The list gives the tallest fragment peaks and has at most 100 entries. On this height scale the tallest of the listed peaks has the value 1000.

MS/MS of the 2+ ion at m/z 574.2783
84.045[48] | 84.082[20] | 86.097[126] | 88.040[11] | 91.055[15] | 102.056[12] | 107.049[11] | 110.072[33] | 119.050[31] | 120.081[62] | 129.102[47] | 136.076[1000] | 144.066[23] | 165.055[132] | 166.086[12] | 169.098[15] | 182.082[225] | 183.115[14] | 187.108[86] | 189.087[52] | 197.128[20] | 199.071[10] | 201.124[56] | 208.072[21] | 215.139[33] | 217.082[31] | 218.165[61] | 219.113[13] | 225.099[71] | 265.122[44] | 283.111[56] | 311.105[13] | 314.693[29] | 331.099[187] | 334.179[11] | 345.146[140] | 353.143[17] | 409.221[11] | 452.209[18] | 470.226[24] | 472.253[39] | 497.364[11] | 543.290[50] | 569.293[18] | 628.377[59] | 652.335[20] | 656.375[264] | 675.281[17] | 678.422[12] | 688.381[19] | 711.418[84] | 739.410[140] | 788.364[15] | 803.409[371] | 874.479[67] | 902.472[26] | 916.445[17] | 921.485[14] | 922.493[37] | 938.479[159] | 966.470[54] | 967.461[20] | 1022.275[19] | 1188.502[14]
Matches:
1) DTVRALM[Oxidation]YY - almost certain
PTMs: oxidation on M7 | Molecular formula: C51H78N12O16S | Matched intensity: 66% | Cleavages seen: 6 of 8 | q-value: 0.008 | From protein: Matrix metalloproteinase-17 (MMP17, Q9ULZ9) | Neutral mass: 1146.542 Da
Explained peaks: 86.10 (imm L/I), 88.04 (a(1)), 136.08 (imm Y), 182.08 (y(1)), 183.12 (int(TV-18)), 189.09 (a(2)), 199.07 (b(2)-18), 201.12 (int(TV)), 217.08 (b(2)), 283.11 (int(M[Oxidation]Y-28)), 311.11 (int(M[Oxidation]Y)), 345.15 (y(2)), 472.25 (b(4)), 543.29 (b(5)), 628.38 (a(6)), 656.38 (b(6)), 739.41 (b(7)-64), 803.41 (b(7)), 902.47 (b(8)-64), 938.48 (a(8)), 966.47 (b(8))

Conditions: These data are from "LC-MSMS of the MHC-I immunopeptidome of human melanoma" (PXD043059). Species sampled: Homo sapiens. Sample details: extract: MHC class I immunoprecipitated peptides. Take into account that no protease digestion was applied to these peptides. The instrument was orbitrap.